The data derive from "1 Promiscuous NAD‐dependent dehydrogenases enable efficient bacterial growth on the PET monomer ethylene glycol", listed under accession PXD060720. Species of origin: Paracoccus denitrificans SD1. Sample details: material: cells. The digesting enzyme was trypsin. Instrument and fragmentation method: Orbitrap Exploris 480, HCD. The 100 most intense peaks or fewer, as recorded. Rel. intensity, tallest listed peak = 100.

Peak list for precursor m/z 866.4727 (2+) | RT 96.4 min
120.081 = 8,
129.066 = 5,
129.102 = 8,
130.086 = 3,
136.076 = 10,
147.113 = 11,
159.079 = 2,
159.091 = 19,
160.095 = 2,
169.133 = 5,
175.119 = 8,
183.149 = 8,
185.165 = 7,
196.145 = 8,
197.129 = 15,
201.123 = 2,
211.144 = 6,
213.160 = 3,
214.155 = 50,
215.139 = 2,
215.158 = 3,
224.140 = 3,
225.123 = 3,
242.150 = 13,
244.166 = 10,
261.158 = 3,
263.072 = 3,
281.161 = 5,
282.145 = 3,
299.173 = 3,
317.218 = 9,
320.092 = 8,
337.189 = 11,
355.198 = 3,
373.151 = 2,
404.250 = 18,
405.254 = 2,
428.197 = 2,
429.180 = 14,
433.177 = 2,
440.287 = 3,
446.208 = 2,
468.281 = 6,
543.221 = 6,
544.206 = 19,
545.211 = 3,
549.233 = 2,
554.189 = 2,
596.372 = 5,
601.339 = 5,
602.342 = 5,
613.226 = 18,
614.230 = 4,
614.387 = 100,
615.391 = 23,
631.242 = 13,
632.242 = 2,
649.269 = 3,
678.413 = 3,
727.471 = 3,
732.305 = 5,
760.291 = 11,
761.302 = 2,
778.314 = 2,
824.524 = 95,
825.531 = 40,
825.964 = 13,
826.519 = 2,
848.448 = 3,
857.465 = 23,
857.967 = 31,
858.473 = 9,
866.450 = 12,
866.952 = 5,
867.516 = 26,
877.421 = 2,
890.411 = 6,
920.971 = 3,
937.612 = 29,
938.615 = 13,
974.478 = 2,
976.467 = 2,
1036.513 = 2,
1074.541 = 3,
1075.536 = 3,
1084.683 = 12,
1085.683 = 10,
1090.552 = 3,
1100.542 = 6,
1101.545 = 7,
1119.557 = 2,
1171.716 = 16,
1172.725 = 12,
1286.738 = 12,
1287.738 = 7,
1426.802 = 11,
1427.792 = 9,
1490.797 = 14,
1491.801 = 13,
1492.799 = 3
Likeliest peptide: QIGM[Oxidation]DSFLPIPISGLK, probability 0.99
Error: +1.8 ppm | Intensity explained: 74% | Backbone bonds with an ion: 12 of 15 | Source protein: Multifunctional fusion protein (cysC, A1BAB6) | Organism: Paracoccus denitrificans | Measured neutral mass: 1730.931 Da | Residues the ladder does not order: Q1-I2, P11-I12, G14-L15
Fragment matches: 147.113 [y1]; 317.218 [y3]; 404.250 [y4]; 614.387 [y6]; 727.471 [y7]; 824.524 [y8]; 937.612 [y9]; 1084.683 [y10]; 1171.716 [y11]; 1286.738 [y12]; 1490.797 [y14]; 242.150 [b2]; 299.173 [b3]; 446.208 [b4]; 129.102 [y1-H2O]; 130.086 [y1-NH3]; 596.372 [y6-H2O]; 1426.802 [y14-CH4SO]; 224.140 [b2-H2O]; 225.123 [b2-NH3]; 281.161 [b3-H2O]; 282.145 [b3-NH3]; 428.197 [b4-H2O]; 429.180 [b4-NH3]; 543.221 [b5-H2O]; 544.206 [b5-NH3]; 631.242 [b6-NH3]; 778.314 [b7-NH3]; 890.411 [b8-H2O]; 1100.542 [b10-H2O]; 214.155 [a2]; 857.465 [precursor-H2O++]; 857.967 [precursor-NH3++]; 183.149 [int(LP-CO)]; 201.123 [int(IS)]; 211.144 [int(LP)]; 263.072 [int(M[Oxidation]D)]; 320.092 [int(GM[Oxidation]D)]; 355.198 [int(PISG)]; 433.177 [int(IGM[Oxidation]D)]; 468.281 [int(PISGL)]; 120.081 [imm(F)]; 215.158 [a2 13C]; 405.254 [y4 13C]; 545.211 [b5-NH3 13C]; 615.391 [y6 13C]; 632.242 [b6-NH3 13C]; 825.531 [y8 13C]; 858.473 [precursor-NH3++ 13C]; 938.615 [y9 13C]; 1085.683 [y10 13C]; 1101.545 [b10-H2O 13C]; 1172.725 [y11 13C]; 1287.738 [y12 13C]; 1491.801 [y14 13C]; 1492.799 [y14 13C2]